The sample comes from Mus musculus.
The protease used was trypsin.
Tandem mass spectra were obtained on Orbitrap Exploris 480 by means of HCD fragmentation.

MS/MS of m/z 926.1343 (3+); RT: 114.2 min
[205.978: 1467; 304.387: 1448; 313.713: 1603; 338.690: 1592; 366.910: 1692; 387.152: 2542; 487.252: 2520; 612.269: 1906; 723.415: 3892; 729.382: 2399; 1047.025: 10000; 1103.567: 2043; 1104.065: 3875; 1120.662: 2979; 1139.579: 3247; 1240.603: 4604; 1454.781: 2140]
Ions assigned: y20++ 1047.025; y12 1240.603; y21++ M+1 1104.065; b4 387.152; y5 487.252; y7 729.382; y21++ 1103.567
Peptide candidates: {"GDVDLALPNVEGDLKGPEIDIEGPEGK": 0.60}
Neutral mass: 2775.381 Da